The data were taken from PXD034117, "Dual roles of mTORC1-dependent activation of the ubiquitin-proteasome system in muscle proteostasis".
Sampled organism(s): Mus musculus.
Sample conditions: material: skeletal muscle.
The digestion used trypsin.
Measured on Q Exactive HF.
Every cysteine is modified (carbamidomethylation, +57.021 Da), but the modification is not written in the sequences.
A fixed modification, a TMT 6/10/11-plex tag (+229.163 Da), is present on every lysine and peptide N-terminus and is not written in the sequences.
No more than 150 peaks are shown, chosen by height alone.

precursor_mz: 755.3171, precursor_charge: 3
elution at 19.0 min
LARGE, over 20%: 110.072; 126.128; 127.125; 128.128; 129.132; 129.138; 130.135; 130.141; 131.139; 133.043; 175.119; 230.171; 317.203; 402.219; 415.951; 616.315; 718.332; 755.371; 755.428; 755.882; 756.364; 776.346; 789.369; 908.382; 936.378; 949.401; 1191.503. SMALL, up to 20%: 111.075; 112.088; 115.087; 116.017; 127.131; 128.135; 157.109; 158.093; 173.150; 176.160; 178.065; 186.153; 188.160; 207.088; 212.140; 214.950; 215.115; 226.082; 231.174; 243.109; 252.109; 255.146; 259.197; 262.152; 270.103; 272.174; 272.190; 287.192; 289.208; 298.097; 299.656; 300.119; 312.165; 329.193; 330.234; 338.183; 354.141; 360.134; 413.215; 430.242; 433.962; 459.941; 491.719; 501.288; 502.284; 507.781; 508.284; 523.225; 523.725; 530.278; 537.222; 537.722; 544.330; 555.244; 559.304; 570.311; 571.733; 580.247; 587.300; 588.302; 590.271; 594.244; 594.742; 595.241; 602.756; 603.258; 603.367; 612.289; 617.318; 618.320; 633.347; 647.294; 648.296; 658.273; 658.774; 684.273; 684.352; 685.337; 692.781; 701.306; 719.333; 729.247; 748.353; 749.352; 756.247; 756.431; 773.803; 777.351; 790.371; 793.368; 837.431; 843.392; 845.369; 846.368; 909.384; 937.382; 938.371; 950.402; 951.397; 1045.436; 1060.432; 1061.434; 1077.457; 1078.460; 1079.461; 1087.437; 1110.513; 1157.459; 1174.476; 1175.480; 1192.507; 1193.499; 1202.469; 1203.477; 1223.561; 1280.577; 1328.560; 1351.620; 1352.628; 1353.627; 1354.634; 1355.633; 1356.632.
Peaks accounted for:
175.119 y1
272.174 y2
329.193 y3
430.242 y4
590.271 y5
647.294 y6
718.332 y7
789.369 y8
949.401 y9
1077.457 y10
1191.503 y11
1328.560 y12
317.203 b1
501.288 b3
616.315 b4
776.346 b5
936.378 b6
537.222 b7++
594.244 b8++
658.273 b9++
773.803 b11++
157.109 y1-H2O
158.093 y1-NH3
255.146 y2-NH3
312.165 y3-NH3
413.215 y4-NH3
701.306 y7-NH3
1060.432 y10-NH3
1174.476 y11-NH3
289.208 a1
748.353 a5
908.382 a6
215.115 internal NQ-CO
243.109 internal NQ
252.109 internal HN
270.103 internal CH-CO
298.097 internal CH
300.119 internal PSD
360.134 internal QCA
110.072 Imm-H
112.088 Imm-R-NH3
133.043 Imm-C(cam)
230.171 tag ion
126.128 reporter
127.125 reporter
127.131 reporter
128.128 reporter
128.135 reporter
129.132 reporter
129.138 reporter
130.135 reporter
130.141 reporter
131.139 reporter
111.075 Imm-H 13C
231.174 tag ion 13C
537.722 b7++ 13C
594.742 b8++ 13C
595.241 b8++ 13C2
617.318 b4 13C
618.320 b4 13C2
648.296 y6 13C
658.774 b9++ 13C
719.333 y7 13C
749.352 a5 13C
777.351 b5 13C
790.371 y8 13C
909.384 a6 13C
937.382 b6 13C
950.402 y9 13C
951.397 y9 13C2
1061.434 y10-NH3 13C
1078.460 y10 13C
1079.461 y10 13C2
1175.480 y11-NH3 13C
1192.507 y11 13C
Possible peptides: {"SPSDCCHNQCAAGCTGPR": "near certain, 99%"}
PTMs: only the fixed ones; Elemental formula: C83[13C]4H139N30[15N]O32S4; Theoretical neutral mass: 2262.9190 Da; Error: +4.6 ppm; Intensity explained: 67%; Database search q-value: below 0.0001; Source protein: Epidermal growth factor receptor (Egfr, Q01279); Residues: 227-244; Protein's organism: Mus musculus